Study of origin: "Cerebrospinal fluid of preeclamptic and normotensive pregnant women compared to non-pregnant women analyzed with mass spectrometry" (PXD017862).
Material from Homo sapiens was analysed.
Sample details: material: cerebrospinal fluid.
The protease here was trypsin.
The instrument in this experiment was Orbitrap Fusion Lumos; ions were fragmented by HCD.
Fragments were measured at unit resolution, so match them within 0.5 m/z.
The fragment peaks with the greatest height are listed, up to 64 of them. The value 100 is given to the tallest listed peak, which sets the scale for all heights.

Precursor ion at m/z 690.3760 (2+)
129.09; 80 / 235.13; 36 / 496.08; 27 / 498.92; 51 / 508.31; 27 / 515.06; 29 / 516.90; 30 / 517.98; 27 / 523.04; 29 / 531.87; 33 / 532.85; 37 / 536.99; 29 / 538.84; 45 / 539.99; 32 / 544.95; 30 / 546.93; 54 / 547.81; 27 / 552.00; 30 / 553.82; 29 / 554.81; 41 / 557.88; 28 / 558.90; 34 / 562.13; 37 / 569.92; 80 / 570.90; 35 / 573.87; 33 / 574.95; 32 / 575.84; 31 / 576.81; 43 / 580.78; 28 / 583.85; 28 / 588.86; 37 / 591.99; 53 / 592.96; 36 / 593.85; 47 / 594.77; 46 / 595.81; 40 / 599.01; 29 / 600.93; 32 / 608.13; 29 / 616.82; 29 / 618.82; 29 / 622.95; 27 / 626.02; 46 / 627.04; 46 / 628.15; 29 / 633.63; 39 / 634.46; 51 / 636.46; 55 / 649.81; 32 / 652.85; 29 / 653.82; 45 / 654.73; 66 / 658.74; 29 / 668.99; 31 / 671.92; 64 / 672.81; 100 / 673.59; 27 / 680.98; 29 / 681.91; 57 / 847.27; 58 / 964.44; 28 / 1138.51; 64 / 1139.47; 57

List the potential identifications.
LKCASLQKFGER [99%]

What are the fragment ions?
y4 at 508.31 | y5 at 636.46 | y8 at 964.44 | y10 at 1138.51 | y10++ at 569.92 | y10 isotope at 1139.47

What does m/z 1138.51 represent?
The annotation at m/z 1138.51 is y10, which stands for the last 10 residues (CASLQKFGER), charge 1+.